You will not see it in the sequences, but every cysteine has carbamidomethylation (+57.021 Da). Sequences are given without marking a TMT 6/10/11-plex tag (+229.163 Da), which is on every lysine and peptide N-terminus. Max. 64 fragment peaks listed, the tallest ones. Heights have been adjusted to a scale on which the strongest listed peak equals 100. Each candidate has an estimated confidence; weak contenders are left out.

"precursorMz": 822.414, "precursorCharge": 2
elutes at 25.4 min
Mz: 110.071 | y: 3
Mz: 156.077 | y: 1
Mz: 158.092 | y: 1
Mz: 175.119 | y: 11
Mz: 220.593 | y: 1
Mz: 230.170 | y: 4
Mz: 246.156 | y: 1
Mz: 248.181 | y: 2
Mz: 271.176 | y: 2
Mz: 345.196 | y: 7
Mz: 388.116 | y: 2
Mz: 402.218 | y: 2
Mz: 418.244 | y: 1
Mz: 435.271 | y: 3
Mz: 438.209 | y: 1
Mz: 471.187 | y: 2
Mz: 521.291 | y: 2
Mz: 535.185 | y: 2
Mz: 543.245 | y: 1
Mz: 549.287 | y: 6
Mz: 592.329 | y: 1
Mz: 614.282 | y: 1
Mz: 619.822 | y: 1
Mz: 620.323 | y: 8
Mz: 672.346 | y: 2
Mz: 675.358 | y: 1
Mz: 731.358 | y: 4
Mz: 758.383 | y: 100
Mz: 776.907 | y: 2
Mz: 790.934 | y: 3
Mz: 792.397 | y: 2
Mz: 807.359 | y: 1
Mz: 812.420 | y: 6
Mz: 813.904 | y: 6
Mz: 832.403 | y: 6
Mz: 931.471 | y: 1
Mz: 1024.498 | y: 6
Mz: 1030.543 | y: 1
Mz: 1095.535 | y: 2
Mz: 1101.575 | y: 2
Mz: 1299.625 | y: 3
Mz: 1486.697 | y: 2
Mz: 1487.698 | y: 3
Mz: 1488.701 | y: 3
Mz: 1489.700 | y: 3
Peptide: DGFAPDVVAHCAR
Confidence: secure
Modified residues: only the fixed ones
Chemical formula: C68[13C]4H111N20[15N]O21S
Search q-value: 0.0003
Source protein: 2-amino-3,7-dideoxy-D-threo-hept-6-ulosonate synthase (DQK91_05050, A0A6P1ZKA1)
Protein's organism: Oceanidesulfovibrio marinus
Labelled peaks:
175.119	y1
246.156	y2
543.245	y4
614.282	y5
812.420	y7
1024.498	y9
1095.535	y10
1299.625	y12
345.196	b1
402.218	b2
549.287	b3
620.323	b4
832.403	b6
931.471	b7
1030.543	b8
1101.575	b9
619.822	b10^2+
158.092	y1-17
521.291	a3
592.329	a4
813.904	precursor-17^2+
110.071	immonium H
230.170	intact tag

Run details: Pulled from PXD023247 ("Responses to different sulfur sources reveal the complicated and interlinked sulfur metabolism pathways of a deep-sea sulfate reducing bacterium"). Taxon: Oceanidesulfovibrio marinus. The protease used was trypsin. Instrument: Q Exactive Plus; fragmentation: HCD.